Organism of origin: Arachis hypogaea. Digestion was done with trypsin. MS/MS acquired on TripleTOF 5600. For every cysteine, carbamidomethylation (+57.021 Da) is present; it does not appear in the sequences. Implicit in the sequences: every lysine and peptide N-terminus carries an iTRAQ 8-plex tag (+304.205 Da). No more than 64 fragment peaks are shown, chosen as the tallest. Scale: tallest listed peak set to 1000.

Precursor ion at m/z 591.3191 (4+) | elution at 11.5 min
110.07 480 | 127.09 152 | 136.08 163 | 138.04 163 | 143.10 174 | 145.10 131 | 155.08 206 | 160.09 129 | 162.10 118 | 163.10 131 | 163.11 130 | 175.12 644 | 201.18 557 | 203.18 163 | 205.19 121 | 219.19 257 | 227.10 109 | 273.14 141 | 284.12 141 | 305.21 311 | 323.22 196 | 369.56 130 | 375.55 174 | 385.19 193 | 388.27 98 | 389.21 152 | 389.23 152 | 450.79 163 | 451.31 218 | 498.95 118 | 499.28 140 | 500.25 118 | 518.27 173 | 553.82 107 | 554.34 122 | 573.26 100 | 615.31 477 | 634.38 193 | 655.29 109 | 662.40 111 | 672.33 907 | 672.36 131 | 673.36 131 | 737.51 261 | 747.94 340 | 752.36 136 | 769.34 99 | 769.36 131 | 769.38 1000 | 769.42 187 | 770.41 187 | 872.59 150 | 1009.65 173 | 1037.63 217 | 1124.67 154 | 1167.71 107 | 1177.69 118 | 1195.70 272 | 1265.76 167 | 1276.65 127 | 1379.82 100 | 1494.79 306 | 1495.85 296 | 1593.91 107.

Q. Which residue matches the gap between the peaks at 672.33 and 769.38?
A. Taking the difference yields 97.05, in agreement with proline (P), residue mass 97.05.

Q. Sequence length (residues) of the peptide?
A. A total of 16 residues.

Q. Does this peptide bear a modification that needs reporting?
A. Negative.

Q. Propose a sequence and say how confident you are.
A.
1. KYHSAAIDVPGPEVDR (prob. 0.99)

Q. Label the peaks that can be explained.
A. 110.07 = Imm-H; 127.09 = int. PG-CO; 136.08 = Imm-Y; 155.08 = int. PG; 175.12 = y1; 227.10 = int. PE; 284.12 = int. GPE; 305.21 = whole tag; 375.55 = b4^3; 385.19 = y7^2; 389.21 = y3; 450.79 = b2^2; 498.95 = b8^3; 499.28 = b8^3 isotope; 500.25 = y4-H2O; 518.27 = y4; 553.82 = b4-H2O^2; 554.34 = b4-NH3^2; 615.31 = y5; 655.29 = y6-NH3; 672.33 = y6; 737.51 = b1; 747.94 = b8^2; 752.36 = y7-NH3; 769.38 = y7; 872.59 = a2; 1009.65 = a3; 1037.63 = b3; 1124.67 = b4; 1167.71 = a5; 1177.69 = b5-H2O; 1195.70 = b5; 1379.82 = b7; 1593.91 = b9

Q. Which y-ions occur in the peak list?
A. y1, y3, y4, y5, y6 and y7.

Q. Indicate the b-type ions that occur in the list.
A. b1, b2, b3, b4, b5, b7, b8 and b9.

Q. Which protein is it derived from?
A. 3-cyanoalanine hydratase (Ahy_B03g066445, A0A445A437), residues 100 to 115; number of other genes with the same peptide: 1.

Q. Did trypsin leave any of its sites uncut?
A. missed=1; after K1.